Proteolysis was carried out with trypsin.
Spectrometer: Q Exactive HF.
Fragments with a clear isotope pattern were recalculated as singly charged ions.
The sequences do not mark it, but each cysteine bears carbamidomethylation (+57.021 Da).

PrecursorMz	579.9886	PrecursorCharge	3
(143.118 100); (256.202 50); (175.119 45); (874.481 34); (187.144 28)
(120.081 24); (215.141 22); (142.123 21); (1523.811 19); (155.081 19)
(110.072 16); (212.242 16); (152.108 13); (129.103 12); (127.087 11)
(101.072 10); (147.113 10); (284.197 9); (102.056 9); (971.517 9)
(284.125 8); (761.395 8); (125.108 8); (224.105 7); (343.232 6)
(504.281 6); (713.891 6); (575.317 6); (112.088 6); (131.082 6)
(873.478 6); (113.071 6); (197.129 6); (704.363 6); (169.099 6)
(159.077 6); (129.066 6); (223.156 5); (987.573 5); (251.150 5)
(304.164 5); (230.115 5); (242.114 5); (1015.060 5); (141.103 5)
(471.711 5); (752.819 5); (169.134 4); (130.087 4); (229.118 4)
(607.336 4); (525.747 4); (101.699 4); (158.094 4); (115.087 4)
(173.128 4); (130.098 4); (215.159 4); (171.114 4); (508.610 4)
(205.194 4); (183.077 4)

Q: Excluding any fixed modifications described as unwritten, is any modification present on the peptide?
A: None to report.

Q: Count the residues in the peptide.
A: 16 residues long.

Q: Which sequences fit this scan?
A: LTPGELRPAVEATVER
Match probability: 99%

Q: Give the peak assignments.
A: 175.119 y1 +R | 304.164 y2 +E | 504.281 y4 +TV | 575.317 y5 +A | 704.363 y6 +E | 971.517 y9 +PAV | 713.891 y13^2+ | 508.610 y14^3+ +P | 215.141 b2 +LT | 158.094 y1-17 | 197.129 b2-18 | 187.144 a2 | 284.197 a3 | 284.125 int PGE | 102.056 Imm-E | 112.088 Imm-R-17